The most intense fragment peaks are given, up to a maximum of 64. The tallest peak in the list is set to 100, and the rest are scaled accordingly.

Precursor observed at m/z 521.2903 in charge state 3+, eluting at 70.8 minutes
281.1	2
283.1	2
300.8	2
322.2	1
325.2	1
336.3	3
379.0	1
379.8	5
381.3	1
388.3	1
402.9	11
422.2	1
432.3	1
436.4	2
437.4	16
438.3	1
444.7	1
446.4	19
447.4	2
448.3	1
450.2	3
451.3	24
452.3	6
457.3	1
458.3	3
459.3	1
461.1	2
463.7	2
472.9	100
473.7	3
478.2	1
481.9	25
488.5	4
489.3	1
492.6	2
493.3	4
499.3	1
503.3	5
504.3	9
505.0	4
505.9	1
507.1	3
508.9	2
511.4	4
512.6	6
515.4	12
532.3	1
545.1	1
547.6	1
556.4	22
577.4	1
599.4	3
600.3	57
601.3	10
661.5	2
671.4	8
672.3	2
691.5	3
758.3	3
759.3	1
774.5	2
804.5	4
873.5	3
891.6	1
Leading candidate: [TMTpro]-GLTDLSAC[Methylthio]K[TMTpro]
P(correct): 99%
Formula: C54[13C]14H118N12[15N]4O20S2
Precursor mass error: -0.6 ppm
Share of listed intensity explained: 77%
Bond coverage: 5 of 8
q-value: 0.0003
From protein: Nucleolar protein 56 (NOP56, O00567)
Residues: 135-143
Species: Homo sapiens
Precursor neutral mass: 1560.849 Da
Residues the ladder does not order: G1-D4
Peak labels: y3^2+ = 336.3 | y4^2+ = 379.8 | b5^2+ = 402.9 | b6-H2O^2+ = 437.4 | b6^2+ = 446.4 | y1 = 451.3 | y1 isotope = 452.3 | b7-H2O^2+ = 472.9 | b7^2+ = 481.9 | p-H2O^3+ = 515.4 | b8^2+ = 556.4 | y2 = 600.3 | y2 isotope = 601.3 | y3 = 671.4 | y3 isotope = 672.3 | b4 = 691.5 | y4 = 758.3 | y4 isotope = 759.3 | b5 = 804.5 | b6-H2O = 873.5

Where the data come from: Biological source: Homo sapiens. Experimental condition: strain: neuroblastoma cell line expressing inducible ALK-BirA*; material: cells; extract: streptavidin pull-down of biotinylated proteins. The protein sample was treated with trypsin for digestion. Setup: Orbitrap Fusion Lumos, CID. Fragment masses are of low resolution, good to about 0.5 m/z.